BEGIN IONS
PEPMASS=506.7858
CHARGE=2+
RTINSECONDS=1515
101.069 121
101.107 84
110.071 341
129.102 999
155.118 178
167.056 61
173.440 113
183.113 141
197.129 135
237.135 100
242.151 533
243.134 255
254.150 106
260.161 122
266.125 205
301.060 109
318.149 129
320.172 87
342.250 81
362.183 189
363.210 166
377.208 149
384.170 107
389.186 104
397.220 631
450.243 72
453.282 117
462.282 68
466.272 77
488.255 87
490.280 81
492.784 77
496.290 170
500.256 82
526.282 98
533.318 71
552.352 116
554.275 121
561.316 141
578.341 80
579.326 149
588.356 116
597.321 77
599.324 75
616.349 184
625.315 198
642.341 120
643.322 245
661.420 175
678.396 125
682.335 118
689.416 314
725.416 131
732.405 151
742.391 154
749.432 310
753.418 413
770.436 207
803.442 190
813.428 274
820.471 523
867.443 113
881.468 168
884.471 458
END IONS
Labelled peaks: 260.161 -> y2 +QL, 397.220 -> y3 +H, 496.290 -> y4 +V, 643.322 -> y5 +M[Oxidation], 742.391 -> y6 +V, 813.428 -> y7 +A, 884.471 -> y8 +A, 616.349 -> b6, 753.418 -> b7 +H, 377.208 -> b7^2, 881.468 -> b8 +Q, 242.151 -> y2-H2O, 243.134 -> y2-NH3, 579.326 -> y5-CH4SO, 678.396 -> y6-CH4SO, 749.432 -> y7-CH4SO, 820.471 -> y8-CH4SO, 867.443 -> y8-NH3, 183.113 -> b2-NH3, 254.150 -> b3-NH3, 453.282 -> b5-CH4SO, 500.256 -> b5-NH3, 552.352 -> b6-CH4SO, 599.324 -> b6-NH3, 689.416 -> b7-CH4SO, 101.107 -> a1, 588.356 -> a6, 725.416 -> a7, 318.149 -> int(AVM[Oxidation]), 384.170 -> int(M[Oxidation]VH), 389.186 -> int(AAVM[Oxidation]), 110.071 -> imm. H
Top candidate: KAAVM[Oxidation]VHQL (confident, 99%)
Formula: C44H77N13O12S
Monoisotopic mass: 1011.5535 Da
Error: +3.5 ppm
Bonds covered: 8 of 8
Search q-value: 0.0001
Protein's organism: Homo sapiens
Residues the ladder does not order: none

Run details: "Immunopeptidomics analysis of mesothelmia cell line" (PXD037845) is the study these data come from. The material is from Homo sapiens. Was there a digestion step? No, the peptides were measured without protease treatment. The data come from Orbitrap Fusion.